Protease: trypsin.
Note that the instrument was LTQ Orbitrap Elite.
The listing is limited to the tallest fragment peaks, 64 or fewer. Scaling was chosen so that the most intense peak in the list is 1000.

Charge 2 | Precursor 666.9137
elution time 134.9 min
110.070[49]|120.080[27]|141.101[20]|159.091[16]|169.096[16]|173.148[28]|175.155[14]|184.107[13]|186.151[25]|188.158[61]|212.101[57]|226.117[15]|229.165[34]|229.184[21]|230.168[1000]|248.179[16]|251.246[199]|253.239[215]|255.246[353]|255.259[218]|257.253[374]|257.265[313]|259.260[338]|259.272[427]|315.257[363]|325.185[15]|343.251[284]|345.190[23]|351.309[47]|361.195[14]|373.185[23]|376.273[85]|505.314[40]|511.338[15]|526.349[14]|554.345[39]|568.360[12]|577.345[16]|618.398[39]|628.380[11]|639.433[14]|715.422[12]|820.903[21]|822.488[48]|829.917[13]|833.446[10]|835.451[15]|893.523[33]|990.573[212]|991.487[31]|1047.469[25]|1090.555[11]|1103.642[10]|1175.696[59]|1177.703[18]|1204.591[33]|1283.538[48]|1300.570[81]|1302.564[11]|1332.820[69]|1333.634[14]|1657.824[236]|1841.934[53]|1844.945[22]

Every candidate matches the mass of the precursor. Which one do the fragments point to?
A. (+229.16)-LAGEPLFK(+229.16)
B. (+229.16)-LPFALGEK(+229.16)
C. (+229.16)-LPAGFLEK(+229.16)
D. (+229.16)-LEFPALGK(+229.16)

Selected: C, (+229.16)-LPAGFLEK(+229.16). The number of matched b and y ions is 3 for A, 5 for B, 10 for C and 3 for D.

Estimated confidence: almost certain
Fragment annotation: y1 (376.27), y2 (505.31), y3 (618.40), y5 (822.49), y6 (893.52), y7 (990.57), b1 (343.25), b3 (511.34), b4 (568.36), b5 (715.42), a1 (315.26), prec (1332.82), immonium F (120.08), intact tag (230.17)